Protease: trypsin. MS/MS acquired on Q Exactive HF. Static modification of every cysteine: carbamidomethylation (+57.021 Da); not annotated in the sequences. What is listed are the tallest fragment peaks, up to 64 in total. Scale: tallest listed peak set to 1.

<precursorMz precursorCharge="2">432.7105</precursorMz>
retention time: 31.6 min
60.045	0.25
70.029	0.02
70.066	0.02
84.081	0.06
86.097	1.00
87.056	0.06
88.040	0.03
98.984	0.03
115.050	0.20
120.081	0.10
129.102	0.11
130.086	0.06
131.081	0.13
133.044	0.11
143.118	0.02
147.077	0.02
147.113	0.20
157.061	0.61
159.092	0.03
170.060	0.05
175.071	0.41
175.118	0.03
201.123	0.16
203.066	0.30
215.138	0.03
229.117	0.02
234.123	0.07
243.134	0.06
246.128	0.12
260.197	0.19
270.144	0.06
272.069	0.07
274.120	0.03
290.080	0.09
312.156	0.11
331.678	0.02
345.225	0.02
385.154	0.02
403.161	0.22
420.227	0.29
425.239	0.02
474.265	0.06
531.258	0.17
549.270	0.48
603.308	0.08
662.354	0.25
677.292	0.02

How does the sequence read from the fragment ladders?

The precursor appears at m/z 432.7105 with charge 2+; its neutral mass is 863.406 Da.

Stepping through the y ions from the C-terminus, beginning from water plus a proton (19.018):
y1 147.113: +128.095 = K
y2 260.197: +113.084 = L/I
y3 420.227: +160.030 = C(+57.02)
y4 549.270: +129.043 = E
y5 662.354: +113.084 = L/I
MH+ exceeds the last y ion by 202.06, corresponding to a gap that may be A + M, or D + S (this step gives no order)

What the steps support is [gap 202.06]LECLK; they leave the rest open. Any L could be I.

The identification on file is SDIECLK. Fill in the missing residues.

Gap 202.06 -> SD (202.059)
The peptide's calculated mass is 863.406 Da.

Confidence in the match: confident, 99%
Assignments:
147.113	y1
260.197	y2
420.227	y3
549.270	y4
662.354	y5
331.678	y5++
203.066	b2
129.102	y1-H2O
130.086	y1-NH3
531.258	y4-H2O
60.045	a1
175.071	a2
201.123	internal DI-CO
215.138	internal IE-CO
229.117	internal DI
243.134	internal IE
246.128	internal CL-CO
272.069	internal EC-H2O
274.120	internal CL
290.080	internal EC
385.154	internal IEC-H2O
403.161	internal IEC
84.081	imm K-NH3
86.097	imm L/I
88.040	imm D
133.044	imm C(cam)